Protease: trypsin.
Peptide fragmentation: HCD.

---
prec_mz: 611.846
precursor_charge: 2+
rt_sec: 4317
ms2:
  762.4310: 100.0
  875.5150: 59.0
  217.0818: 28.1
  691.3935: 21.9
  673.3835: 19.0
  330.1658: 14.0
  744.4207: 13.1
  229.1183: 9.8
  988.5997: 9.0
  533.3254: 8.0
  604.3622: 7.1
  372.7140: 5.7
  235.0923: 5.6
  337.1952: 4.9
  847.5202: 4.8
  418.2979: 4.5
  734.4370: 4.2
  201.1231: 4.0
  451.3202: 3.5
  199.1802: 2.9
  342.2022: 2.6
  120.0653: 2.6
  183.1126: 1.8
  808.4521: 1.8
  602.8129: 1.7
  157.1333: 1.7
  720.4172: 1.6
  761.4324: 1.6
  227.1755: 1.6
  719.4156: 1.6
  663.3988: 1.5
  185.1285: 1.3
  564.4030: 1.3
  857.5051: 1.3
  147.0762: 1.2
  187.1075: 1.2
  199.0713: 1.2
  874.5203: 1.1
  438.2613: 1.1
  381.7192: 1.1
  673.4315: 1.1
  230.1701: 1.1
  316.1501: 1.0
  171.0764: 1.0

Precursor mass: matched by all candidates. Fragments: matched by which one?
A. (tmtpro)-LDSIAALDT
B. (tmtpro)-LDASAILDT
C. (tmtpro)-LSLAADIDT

Choice B ((tmtpro)-LDASAILDT). The number of matched b and y ions is 6 for A, 9 for B and 5 for C.

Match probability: 0.99
Identified fragments: y1 (120.0653) | internal AI-CO (157.1333) | internal AI (185.1285) | internal IL-CO (199.1802) | internal LD-CO (201.1231) | y2-H2O (217.0818) | internal IL (227.1755) | internal LD (229.1183) | y2 (235.0923) | y3-H2O (330.1658) | internal ILD (342.2022) | b1 (418.2979) | b2 (533.3254) | b3 (604.3622) | a4 (663.3988) | b4-H2O (673.3835) | b4 (691.3935) | a5 (734.4370) | b5-H2O (744.4207) | b5 (762.4310) | a6 (847.5202) | b6-H2O (857.5051) | b6 (875.5150) | b7 (988.5997)